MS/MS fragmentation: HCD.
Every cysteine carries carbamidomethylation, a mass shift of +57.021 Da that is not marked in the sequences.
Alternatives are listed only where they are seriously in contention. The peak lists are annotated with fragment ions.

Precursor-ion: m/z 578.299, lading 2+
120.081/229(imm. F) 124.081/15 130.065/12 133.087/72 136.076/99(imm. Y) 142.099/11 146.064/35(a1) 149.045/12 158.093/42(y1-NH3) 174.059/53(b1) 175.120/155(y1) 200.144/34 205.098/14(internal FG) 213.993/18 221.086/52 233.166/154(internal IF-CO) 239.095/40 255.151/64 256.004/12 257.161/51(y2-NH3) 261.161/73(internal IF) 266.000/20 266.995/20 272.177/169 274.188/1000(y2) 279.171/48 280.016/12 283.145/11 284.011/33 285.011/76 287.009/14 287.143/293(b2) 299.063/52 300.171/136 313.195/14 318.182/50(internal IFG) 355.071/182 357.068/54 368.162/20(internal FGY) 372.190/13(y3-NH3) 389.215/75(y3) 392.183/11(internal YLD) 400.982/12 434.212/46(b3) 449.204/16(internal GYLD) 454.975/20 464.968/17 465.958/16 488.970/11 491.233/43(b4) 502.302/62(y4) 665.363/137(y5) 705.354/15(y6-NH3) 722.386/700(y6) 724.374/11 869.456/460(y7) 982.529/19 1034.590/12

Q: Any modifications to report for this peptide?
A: Yes. Modification entry: acetylation on the N-terminus.

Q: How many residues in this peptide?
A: The peptide is 9 residues long.

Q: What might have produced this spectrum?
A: (ac)-MIFGYLDVR
Reliability: near certain

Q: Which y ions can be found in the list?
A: y1, y2, y3, y4, y5, y6 and y7.